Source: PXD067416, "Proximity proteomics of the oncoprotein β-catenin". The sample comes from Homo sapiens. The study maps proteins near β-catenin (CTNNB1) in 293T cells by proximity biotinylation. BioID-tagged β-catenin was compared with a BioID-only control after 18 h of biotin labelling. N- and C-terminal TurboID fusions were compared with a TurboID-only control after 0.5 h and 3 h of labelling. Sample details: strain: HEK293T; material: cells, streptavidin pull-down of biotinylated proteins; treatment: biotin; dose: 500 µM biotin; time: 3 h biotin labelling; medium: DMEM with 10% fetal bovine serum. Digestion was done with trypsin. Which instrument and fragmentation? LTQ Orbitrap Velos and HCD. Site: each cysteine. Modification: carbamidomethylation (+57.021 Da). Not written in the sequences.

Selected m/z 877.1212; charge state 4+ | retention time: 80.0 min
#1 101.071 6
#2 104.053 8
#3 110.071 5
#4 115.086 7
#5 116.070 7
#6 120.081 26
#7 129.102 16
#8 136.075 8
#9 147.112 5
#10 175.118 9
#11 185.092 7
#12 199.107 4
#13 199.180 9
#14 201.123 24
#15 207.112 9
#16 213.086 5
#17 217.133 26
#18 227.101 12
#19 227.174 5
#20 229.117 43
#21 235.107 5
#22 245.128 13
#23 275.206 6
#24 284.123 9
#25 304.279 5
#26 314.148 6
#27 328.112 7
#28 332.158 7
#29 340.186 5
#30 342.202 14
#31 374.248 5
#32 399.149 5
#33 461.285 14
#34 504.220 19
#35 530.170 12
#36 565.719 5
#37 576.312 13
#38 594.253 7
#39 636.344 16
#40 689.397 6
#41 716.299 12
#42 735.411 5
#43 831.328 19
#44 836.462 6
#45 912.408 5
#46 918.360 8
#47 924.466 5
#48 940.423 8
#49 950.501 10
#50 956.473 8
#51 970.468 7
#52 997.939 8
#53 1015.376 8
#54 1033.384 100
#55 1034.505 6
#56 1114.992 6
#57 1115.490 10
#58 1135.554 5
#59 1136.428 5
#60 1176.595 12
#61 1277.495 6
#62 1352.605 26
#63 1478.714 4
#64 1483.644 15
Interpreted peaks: 1033.384 is b9; 229.117 is int ID; 120.081 is F immonium; 217.133 is int PF-CO; 1352.605 is y11; 201.123 is int ID-CO; 504.220 is b4; 831.328 is b7; 129.102 is y1-H2O; 1483.644 is y12; 461.285 is y3; 576.312 is y4; 245.128 is int PF; 227.101 is int EP; 716.299 is b6; 530.170 is int PDDSD; 1115.490 is y19^2 M+1; 284.123 is int GPE; 207.112 is int FS-CO; 104.053 is M immonium; 940.423 is y16^2; 997.939 is y17^2; 1015.376 is b9-H2O; 918.360 is b8; 594.253 is int PFSFD; 185.092 is int PD-CO; 328.112 is int PDD; 332.158 is int PFS; 275.206 is y2; 314.148 is int PFS-H2O; 1114.992 is y19^2; 689.397 is y5; 101.071 is Q immonium; 1034.505 is y8; 1277.495 is b11; 235.107 is int FS; 147.112 is y1; 565.719 is b10^2; 213.086 is int PD; 399.149 is int DGPE; 340.186 is int PEI; 1135.554 is y9; 199.107 is int EP-CO
Peptide call: MRSEPDDSDPFSFDGPEIMGCTGCQIDWKK
Assignment confidence: confident
Mods: only the fixed ones; Calculated monoisotopic mass: 3504.4731 Da; Error: -5.0 ppm; Matched intensity: 78%; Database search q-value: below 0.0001; From protein: Nucleosome assembly protein 1-like 1 (NAP1L1, P55209); Position in protein: 235-264; Protein's organism: Homo sapiens; Stretches of unproven order: M1-E4, P5-D6, S12-F13, G15-I18, G20-C21, G23-Q25